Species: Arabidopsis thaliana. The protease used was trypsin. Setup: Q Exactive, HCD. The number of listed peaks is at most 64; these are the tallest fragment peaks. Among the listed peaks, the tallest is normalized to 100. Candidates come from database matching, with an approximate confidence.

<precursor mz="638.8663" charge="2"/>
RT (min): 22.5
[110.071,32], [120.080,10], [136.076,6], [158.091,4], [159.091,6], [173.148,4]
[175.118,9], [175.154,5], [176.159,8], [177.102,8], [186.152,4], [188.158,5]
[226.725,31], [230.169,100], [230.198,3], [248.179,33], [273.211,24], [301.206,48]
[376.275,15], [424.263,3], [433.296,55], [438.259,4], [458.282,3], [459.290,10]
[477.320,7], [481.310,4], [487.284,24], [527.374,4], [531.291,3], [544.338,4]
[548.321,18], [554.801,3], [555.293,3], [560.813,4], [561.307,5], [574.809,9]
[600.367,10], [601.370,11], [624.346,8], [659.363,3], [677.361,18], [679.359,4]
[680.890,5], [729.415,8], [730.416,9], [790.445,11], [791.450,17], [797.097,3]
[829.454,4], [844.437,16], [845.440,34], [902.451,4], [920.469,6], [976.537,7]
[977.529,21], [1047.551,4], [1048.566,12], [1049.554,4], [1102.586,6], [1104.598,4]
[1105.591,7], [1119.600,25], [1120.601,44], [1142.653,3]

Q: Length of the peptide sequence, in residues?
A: 7 residues in total.

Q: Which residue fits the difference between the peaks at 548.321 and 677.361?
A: The match is glutamate (E): gap 129.040, residue mass 129.043.

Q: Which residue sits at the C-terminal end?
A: Lysine, i.e. K.

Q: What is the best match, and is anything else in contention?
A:
1) (tmt)-AWLEDGK(tmt) | secure

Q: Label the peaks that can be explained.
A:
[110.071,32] [?], [120.080,10] [?], [136.076,6] [?], [158.091,4] [?], [159.091,6] [Imm-W], [173.148,4] [?]
[175.118,9] [?], [175.154,5] [?], [176.159,8] [?], [177.102,8] [?], [186.152,4] [?], [188.158,5] [?]
[226.725,31] [?], [230.169,100] [tag ion], [230.198,3] [?], [248.179,33] [?], [273.211,24] [a1], [301.206,48] [b1]
[376.275,15] [y1], [424.263,3] [?], [433.296,55] [y2], [438.259,4] [?], [458.282,3] [?], [459.290,10] [a2]
[477.320,7] [?], [481.310,4] [?], [487.284,24] [b2], [527.374,4] [?], [531.291,3] [y3-NH3], [544.338,4] [?]
[548.321,18] [y3], [554.801,3] [?], [555.293,3] [?], [560.813,4] [?], [561.307,5] [?], [574.809,9] [?]
[600.367,10] [b3], [601.370,11] [?], [624.346,8] [?], [659.363,3] [y4-H2O], [677.361,18] [y4], [679.359,4] [?]
[680.890,5] [?], [729.415,8] [b4], [730.416,9] [?], [790.445,11] [y5], [791.450,17] [?], [797.097,3] [?]
[829.454,4] [?], [844.437,16] [b5], [845.440,34] [?], [902.451,4] [?], [920.469,6] [?], [976.537,7] [y6]
[977.529,21] [?], [1047.551,4] [?], [1048.566,12] [?], [1049.554,4] [?], [1102.586,6] [?], [1104.598,4] [?]
[1105.591,7] [?], [1119.600,25] [?], [1120.601,44] [?], [1142.653,3] [?]

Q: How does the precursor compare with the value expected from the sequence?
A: A theoretical m/z of 638.8687 puts the error at -3.8 ppm.

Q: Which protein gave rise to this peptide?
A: Obg-like ATPase 1 (YchF1, Q9SA73), residues 193 to 199.